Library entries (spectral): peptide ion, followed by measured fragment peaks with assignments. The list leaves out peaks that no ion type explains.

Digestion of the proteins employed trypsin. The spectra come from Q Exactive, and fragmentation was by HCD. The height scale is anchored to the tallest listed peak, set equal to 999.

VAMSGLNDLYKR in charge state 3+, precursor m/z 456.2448
104.053 543 immonium M
136.076 161 immonium Y
143.118 952 a2
171.113 653 b2
175.090 254 internal AM-CO
175.119 379 y1
191.085 137 internal MS-CO
203.085 109 internal AM
219.080 109 internal MS
276.102 124 internal MSG
404.719 137 y6 2+
466.279 155 y3
489.772 460 y8 2+
533.288 999 y9 2+
579.360 154 y4
589.804 110 y10-H2O 2+
598.808 624 y10 2+
634.327 351 y11 2+
694.391 200 y5
808.431 491 y6
978.537 238 y8
1065.569 368 y9
Posterior probability: 99%

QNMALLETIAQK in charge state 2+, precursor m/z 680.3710
101.072 276 a1
104.053 143 immonium M
129.103 349 y1-H2O
147.113 250 y1
225.098 180 b2-H2O
226.083 232 b2-NH3
243.109 479 b2
258.145 121 y2-NH3
275.171 179 y2
346.209 381 y3
357.123 744 b3-NH3
374.148 226 b3
428.160 795 b4-NH3
445.185 128 b4
459.294 121 y4
541.245 271 b5-NH3
560.342 280 y5
689.383 570 y6
802.468 999 y7
915.552 708 y8
986.589 488 y9
1117.629 274 y10
Posterior probability: 99%

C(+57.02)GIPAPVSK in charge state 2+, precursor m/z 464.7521
70.066 208 immonium P
72.082 405 immonium V
84.082 124 immonium K-NH3
86.097 999 immonium L/I
129.103 193 y1-H2O
133.043 78 a1
143.118 155 internal GI-CO
147.113 104 y1
171.113 76 internal GI
218.060 773 b2
234.145 90 y2
299.682 121 y6 2+
303.149 293 a3
331.143 480 b3
430.267 335 y4
598.357 967 y6
Posterior probability: 99%

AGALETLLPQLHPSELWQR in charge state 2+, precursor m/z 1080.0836
175.119 140 y1
200.104 83 b3
525.268 71 b6-H2O
543.281 69 b6
638.353 222 b7-H2O
656.370 168 b7
695.866 134 y11 2+
751.436 116 b8-H2O
769.450 153 b8
859.467 68 y14 2+
915.471 295 y7
1052.529 220 y8
1071.564 116 prec-NH3 2+
1165.611 54 y9
1244.710 87 b12
1390.726 999 y11
1503.809 159 y12
1616.887 53 y13
Posterior probability: 99%

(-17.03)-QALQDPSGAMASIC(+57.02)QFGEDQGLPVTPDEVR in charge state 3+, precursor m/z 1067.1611
242.150 67 internal LQ
244.093 123 internal QD
268.166 38 a3
274.187 37 y2
296.161 58 b3
298.176 41 internal PVT
313.151 37 internal PSGA
313.187 49 internal ALQ
357.177 84 internal LQD
403.231 42 y3
424.219 61 b4
456.744 116 y8 2+
515.228 66 internal PSGAMA
539.247 158 b5
615.311 293 y5
716.358 310 y6
762.339 59 b8-H2O
851.387 140 b9
912.480 999 y8
982.430 42 b10
1025.573 43 y9
1082.586 98 y10
1511.729 54 y14
1946.896 35 y17
Posterior probability: 99%